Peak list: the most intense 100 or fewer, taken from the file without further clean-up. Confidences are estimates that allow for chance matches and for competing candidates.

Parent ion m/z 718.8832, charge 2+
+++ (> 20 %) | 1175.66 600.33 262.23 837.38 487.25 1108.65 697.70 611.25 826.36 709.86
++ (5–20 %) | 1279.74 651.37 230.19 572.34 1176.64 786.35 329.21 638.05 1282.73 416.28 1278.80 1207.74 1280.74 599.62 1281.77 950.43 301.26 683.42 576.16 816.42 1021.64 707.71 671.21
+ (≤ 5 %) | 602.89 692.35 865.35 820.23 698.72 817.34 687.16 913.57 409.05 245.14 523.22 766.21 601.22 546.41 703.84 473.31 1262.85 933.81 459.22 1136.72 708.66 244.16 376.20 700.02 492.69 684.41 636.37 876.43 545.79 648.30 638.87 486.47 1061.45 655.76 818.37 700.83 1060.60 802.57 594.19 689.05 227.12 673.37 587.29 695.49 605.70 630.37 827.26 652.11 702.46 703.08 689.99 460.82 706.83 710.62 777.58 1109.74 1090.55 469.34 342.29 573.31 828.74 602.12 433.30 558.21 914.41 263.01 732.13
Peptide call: [+229.1629]-VSAIPESFDSR (99%)
Monoisotopic mass: 1435.7510 Da; Precursor error: +0.6 ppm; Bond coverage: 10 of 10; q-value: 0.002; Neutral mass: 1435.752 Da; Termini: one end was not made by the enzyme
Fragment annotation:
244.16 → y2-H2O
245.14 → y2-NH3
262.23 → y2
301.26 → a1
329.21 → b1
416.28 → b2
459.22 → a3
487.25 → b3
572.34 → a4
600.33 → b4
601.22 → b4+i
611.25 → y5
697.70 → b5
698.72 → b5+i
709.86 → p-H2O²⁺
826.36 → b6
827.26 → b6+i
837.38 → y7
913.57 → b7
914.41 → b7+i
950.43 → y8
1021.64 → y9
1060.60 → b8
1108.65 → y10
1109.74 → y10+i
1175.66 → b9
1176.64 → b9+i
1262.85 → b10

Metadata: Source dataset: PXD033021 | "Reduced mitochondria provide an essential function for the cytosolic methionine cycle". Organism: Paratrimastix pyriformis. Proteins were proteolysed with trypsin. Instrument: Orbitrap Fusion; fragmentation: CID. Fragment masses are of low resolution, good to about 0.5 m/z.